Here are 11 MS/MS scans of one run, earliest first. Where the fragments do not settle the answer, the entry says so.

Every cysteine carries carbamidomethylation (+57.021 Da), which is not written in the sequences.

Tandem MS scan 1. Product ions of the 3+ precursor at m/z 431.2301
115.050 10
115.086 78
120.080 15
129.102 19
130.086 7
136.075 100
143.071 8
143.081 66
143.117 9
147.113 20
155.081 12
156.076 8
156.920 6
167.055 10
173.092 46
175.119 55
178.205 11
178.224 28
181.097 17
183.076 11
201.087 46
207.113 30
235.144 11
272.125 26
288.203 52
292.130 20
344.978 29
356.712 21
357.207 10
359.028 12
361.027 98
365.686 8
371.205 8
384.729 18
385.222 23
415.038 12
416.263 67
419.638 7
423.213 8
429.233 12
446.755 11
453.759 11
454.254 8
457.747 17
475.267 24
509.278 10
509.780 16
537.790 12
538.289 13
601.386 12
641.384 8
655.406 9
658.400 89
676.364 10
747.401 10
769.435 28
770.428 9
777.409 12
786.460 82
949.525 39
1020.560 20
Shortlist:
1. AAEAYQK(gg)QLR (prob. 0.99)
Monoisotopic mass: 1290.6680 Da
Protein: Tonsoku-like protein (TONSL, Q96HA7)
Order taken from the database: none
Ion assignments: y1 175.12, y2 288.20, y3 416.26, y4 658.40, y5 786.46, y6 949.53, y6²⁺ 475.27, y7 1020.56, b2 143.08, b3 272.13, y5-NH3 769.44, y5-NH3²⁺ 385.22, a2 115.09, internal AE-CO 173.09, internal AE-H2O 183.08, internal AE 201.09, internal YQ 292.13, internal QK(gg) 371.21, immonium Y 136.08

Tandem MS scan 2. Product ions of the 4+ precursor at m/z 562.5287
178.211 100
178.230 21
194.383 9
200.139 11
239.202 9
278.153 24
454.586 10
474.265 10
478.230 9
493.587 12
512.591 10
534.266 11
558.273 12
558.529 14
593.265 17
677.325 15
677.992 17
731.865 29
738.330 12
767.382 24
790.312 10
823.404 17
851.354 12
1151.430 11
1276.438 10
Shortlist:
1. AKQEQEAK(gg)QKLEEDAEMK (prob. 0.65)
2. AKQEQEAKQK(gg)LEEDAEMK (prob. 0.25)
The doubt is over which residue is modified.
Protein: Lupus La protein (SSB, P05455)
Ion assignments for the leading candidate: y2 278.15, y4 478.23, y5 593.27, y7 851.35, y11²⁺ 731.87, y12²⁺ 767.38, b2 200.14, y13-NH3²⁺ 823.40, precursor-NH3⁴⁺ 558.27, precursor-NH3⁴⁺ M+1 558.53

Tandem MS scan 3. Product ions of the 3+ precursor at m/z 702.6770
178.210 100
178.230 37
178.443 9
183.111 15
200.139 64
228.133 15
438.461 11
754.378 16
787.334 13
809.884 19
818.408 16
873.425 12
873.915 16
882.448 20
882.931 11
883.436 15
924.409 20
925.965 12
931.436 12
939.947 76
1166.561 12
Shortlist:
1. NLDQQELVK(gg)HCVESHR (prob. 0.90)
Monoisotopic mass: 2105.0072 Da
Protein: E3 ubiquitin-protein ligase RNF166 (RNF166, Q96A37)
Order taken from the database: N1-L2, E6-V8, H10-R16
Ion assignments: y7 924.41, y8 1166.56, y11²⁺ 754.38, y12²⁺ 818.41, y13²⁺ 882.45, y14²⁺ 939.95, b2 228.13, y12-NH3²⁺ 809.88, y13-H2O²⁺ 873.43, y13-NH3²⁺ 873.92, y14-NH3²⁺ 931.44, a2 200.14

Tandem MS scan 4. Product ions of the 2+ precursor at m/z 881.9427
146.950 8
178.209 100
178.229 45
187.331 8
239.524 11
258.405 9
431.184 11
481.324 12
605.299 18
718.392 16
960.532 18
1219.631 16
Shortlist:
1. ISDDLMQK(gg)ISTQNR (prob. 0.90)
Monoisotopic mass: 1761.8679 Da
Protein: 26S proteasome non-ATPase regulatory subunit 3 (PSMD3, O43242)
Order taken from the database: I1-D4, M6-Q7, S10-R14
Ion assignments: y5 605.30, y6 718.39, y7 960.53, y9 1219.63, b4 431.18

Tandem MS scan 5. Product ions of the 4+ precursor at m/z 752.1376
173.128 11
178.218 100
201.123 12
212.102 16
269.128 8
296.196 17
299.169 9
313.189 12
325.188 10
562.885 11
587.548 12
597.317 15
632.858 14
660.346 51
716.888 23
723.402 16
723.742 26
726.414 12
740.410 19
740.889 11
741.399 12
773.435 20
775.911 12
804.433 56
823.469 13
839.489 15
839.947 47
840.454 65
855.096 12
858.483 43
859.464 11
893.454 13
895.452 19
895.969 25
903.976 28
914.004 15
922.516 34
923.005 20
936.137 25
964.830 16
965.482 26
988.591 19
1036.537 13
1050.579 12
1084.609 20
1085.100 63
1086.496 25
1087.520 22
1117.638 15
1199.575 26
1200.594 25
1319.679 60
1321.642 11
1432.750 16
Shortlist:
1. LSELDDRADALQAGASQFETSAAKLK(gg)R (prob. 0.50)
2. LSELDDRADALQAGASQFETSAAK(gg)LKR (prob. 0.40)
The doubt is over which residue is modified.
Ion assignments for the leading candidate: y8 988.59, y9 1117.64, y10²⁺ 632.86, y12²⁺ 740.41, y13²⁺ 775.91, y14²⁺ 804.43, y15²⁺ 839.95, y16²⁺ 903.98, y23³⁺ 855.10, y26³⁺ 964.83, b2 201.12, b10 1086.50, b11 1199.58, y16-NH3²⁺ 895.45, a2 173.13, internal ALQ 313.19, y15²⁺ M+1 840.45

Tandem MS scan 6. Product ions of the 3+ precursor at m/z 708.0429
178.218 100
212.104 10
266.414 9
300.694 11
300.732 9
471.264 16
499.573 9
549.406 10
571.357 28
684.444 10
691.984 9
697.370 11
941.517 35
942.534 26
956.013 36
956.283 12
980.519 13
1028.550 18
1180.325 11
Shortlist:
1. NPPPEFAK(gg)VSPCLPVLSR (prob. 0.90)
Monoisotopic mass: 2121.1041 Da
Protein: Importin subunit alpha-7 (KPNA6, O60684)
Order taken from the database: N1-P2, P3-V9, P11-C12, P14-R18
Ion assignments: y5 571.36, y6 684.44, y8 941.52, y8²⁺ 471.26, y9 1028.55, y16²⁺ 956.01, b2 212.10

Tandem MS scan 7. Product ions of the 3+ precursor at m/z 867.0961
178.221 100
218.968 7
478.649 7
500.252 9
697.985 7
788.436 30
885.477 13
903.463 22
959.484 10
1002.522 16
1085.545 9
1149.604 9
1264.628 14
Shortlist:
1. IQK(gg)LCYGLNMDFVDPAQITMK (prob. 0.90)
Monoisotopic mass: 2598.2644 Da
Protein: Ribonucleoside-diphosphate reductase large subunit (RRM1, P23921)
Order taken from the database: I1-M10, F12-V13, P15-K21
Ion assignments: y7 788.44, y8 903.46, y10 1149.60, y11 1264.63, b7-H2O 959.48

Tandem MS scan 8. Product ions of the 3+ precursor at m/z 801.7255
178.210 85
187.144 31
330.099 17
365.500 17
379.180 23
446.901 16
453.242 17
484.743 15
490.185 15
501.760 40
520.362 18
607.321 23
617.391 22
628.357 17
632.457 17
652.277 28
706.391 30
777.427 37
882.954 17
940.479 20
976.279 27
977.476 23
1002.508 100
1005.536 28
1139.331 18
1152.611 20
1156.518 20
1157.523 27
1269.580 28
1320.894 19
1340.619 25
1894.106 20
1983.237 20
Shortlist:
1. STGNFLTLTQAIDK(gg)FSADGM(ox)R (prob. 0.90)
Monoisotopic mass: 2402.1536 Da
Protein: Leucine--tRNA ligase, cytoplasmic (LARS1, Q9P2J5)
Order taken from the database: S1-Q10, D13-F15, S16-D18, G19-R21
Ion assignments: y3 379.18, y6 652.28, y9 1156.52, y10 1269.58, y11 1340.62, y16-NH3²⁺ 940.48, b5-NH3 490.19, y9 M+1 1157.52

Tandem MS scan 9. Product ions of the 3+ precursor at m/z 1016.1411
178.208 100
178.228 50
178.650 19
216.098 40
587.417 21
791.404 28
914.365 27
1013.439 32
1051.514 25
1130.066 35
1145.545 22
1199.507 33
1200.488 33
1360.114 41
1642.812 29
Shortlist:
1. SGAK(gg)YGLPDSLAILSEMGEVTDGMM(ox)DTK (prob. 0.30)
2. SGAK(gg)YGLPDSLAILSEMGEVTDGM(ox)MDTK (prob. 0.30)
The doubt is over which residue is modified.
Ion assignments for the leading candidate: y8 914.37, y9 1013.44, y11 1199.51, b3 216.10, b7 791.40

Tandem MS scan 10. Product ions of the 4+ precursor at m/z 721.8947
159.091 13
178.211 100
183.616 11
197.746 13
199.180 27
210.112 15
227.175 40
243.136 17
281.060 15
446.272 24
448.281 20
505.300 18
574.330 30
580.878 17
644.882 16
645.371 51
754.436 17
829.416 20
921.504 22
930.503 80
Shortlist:
1. ILLGEGPTNQK(gg)GYTLAALGDLAQTLGR (prob. 0.60)
Ion assignments: y4 446.27, y5 574.33, y6 645.37, y9 930.50, b2 227.18, b17²⁺ 921.50, a2 199.18

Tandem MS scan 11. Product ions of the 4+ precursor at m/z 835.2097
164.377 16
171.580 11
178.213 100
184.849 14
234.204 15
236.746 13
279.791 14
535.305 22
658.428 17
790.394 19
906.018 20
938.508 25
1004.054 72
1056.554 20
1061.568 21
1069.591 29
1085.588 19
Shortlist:
1. VAALEASGTLAALYPVAFSSHLVPK(gg)LAEELR (prob. 0.60)
Ion assignments: y8 1069.59, y8²⁺ 535.31, y17²⁺ 1004.05, b22²⁺ 1085.59

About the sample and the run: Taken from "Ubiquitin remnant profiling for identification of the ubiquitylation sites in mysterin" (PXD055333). Species sampled: Homo sapiens. The study maps ubiquitylation sites in the ubiquitin ligase mysterin by ubiquitin remnant (K-ε-GG) profiling. HEK293T cells transiently expressed FLAG-tagged wild-type mysterin or its RING finger, RZ finger, ATPase, or combined mutants, or an empty mock control, each in duplicate. Digestion was done with trypsin. Instrument and fragmentation method: Orbitrap Fusion Lumos, HCD.